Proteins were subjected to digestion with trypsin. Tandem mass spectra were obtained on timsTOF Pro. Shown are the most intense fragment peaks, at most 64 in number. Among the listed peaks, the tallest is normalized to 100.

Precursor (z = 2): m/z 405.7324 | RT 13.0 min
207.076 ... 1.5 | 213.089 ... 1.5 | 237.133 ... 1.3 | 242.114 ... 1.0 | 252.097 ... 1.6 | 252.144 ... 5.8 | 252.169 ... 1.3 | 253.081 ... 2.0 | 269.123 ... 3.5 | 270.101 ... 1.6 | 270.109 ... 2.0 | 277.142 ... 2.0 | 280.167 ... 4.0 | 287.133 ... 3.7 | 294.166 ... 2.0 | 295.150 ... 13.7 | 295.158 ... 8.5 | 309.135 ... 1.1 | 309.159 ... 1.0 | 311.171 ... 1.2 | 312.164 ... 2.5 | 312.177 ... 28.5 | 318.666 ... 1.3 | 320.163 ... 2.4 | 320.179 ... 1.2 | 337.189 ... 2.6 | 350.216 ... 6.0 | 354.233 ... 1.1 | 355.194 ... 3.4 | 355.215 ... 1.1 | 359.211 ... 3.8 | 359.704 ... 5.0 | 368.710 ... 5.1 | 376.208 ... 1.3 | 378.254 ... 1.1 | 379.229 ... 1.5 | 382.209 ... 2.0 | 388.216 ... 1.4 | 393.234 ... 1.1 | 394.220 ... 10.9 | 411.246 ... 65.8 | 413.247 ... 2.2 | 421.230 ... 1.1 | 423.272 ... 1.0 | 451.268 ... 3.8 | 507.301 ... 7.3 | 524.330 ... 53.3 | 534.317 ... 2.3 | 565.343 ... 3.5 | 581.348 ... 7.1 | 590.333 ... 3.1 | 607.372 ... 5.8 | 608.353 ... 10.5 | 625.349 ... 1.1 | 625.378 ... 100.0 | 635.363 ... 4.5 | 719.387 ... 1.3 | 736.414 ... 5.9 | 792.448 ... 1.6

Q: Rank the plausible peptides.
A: GQTLVHR
Estimated confidence: high

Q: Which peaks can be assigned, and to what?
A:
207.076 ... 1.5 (unknown) | 213.089 ... 1.5 (unknown) | 237.133 ... 1.3 (int VH) | 242.114 ... 1.0 (unknown) | 252.097 ... 1.6 (unknown) | 252.144 ... 5.8 (unknown) | 252.169 ... 1.3 (unknown) | 253.081 ... 2.0 (unknown) | 269.123 ... 3.5 (b3-H2O) | 270.101 ... 1.6 (unknown) | 270.109 ... 2.0 (b3-NH3) | 277.142 ... 2.0 (unknown) | 280.167 ... 4.0 (unknown) | 287.133 ... 3.7 (b3) | 294.166 ... 2.0 (y2-H2O) | 295.150 ... 13.7 (y2-NH3) | 295.158 ... 8.5 (unknown) | 309.135 ... 1.1 (unknown) | 309.159 ... 1.0 (unknown) | 311.171 ... 1.2 (unknown) | 312.164 ... 2.5 (unknown) | 312.177 ... 28.5 (y2) | 318.666 ... 1.3 (unknown) | 320.163 ... 2.4 (unknown) | 320.179 ... 1.2 (unknown) | 337.189 ... 2.6 (unknown) | 350.216 ... 6.0 (int LVH) | 354.233 ... 1.1 (unknown) | 355.194 ... 3.4 (unknown) | 355.215 ... 1.1 (unknown) | 359.211 ... 3.8 (unknown) | 359.704 ... 5.0 (unknown) | 368.710 ... 5.1 (y6-NH3²⁺) | 376.208 ... 1.3 (unknown) | 378.254 ... 1.1 (unknown) | 379.229 ... 1.5 (unknown) | 382.209 ... 2.0 (b4-H2O) | 388.216 ... 1.4 (unknown) | 393.234 ... 1.1 (y3-H2O) | 394.220 ... 10.9 (y3-NH3) | 411.246 ... 65.8 (y3) | 413.247 ... 2.2 (unknown) | 421.230 ... 1.1 (unknown) | 423.272 ... 1.0 (unknown) | 451.268 ... 3.8 (int TLVH) | 507.301 ... 7.3 (y4-NH3) | 524.330 ... 53.3 (y4) | 534.317 ... 2.3 (unknown) | 565.343 ... 3.5 (unknown) | 581.348 ... 7.1 (unknown) | 590.333 ... 3.1 (unknown) | 607.372 ... 5.8 (y5-H2O) | 608.353 ... 10.5 (y5-NH3) | 625.349 ... 1.1 (unknown) | 625.378 ... 100.0 (y5) | 635.363 ... 4.5 (unknown) | 719.387 ... 1.3 (unknown) | 736.414 ... 5.9 (y6-NH3) | 792.448 ... 1.6 (unknown)

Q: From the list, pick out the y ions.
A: y2, y3, y4 and y5.